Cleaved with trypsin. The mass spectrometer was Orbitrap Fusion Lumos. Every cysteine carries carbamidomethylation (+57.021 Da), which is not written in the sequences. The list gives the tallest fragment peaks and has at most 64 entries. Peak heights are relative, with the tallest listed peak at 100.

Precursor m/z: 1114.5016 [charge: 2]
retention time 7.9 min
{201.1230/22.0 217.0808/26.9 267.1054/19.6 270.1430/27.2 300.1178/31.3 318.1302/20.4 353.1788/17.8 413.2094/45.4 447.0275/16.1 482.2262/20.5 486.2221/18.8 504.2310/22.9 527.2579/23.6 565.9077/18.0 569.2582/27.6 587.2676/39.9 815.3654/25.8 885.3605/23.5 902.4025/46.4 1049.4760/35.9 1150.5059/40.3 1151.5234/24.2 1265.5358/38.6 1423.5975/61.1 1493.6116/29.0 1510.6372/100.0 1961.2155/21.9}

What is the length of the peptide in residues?
Number of residues: 21.

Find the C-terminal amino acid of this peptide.
It is lysine (K).

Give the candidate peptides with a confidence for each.
SSISETLSGTDTFSSSNNHEK - 0.99

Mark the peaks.
201.1230: SI internal | 217.0808: SE internal | 270.1430: b3-H2O | 300.1178: SET-H2O internal | 318.1302: SET internal | 413.2094: y3 | 486.2221: b5-H2O | 504.2310: b5 | 527.2579: y4 | 587.2676: b6-H2O | 815.3654: y7 | 885.3605: y8-NH3 | 902.4025: y8 | 1049.4760: y9 | 1150.5059: y10 | 1265.5358: y11 | 1423.5975: y13 | 1493.6116: y14-NH3 | 1510.6372: y14

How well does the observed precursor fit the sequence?
The calculated m/z equals 1114.5011; accordingly, the error equals +0.4 ppm.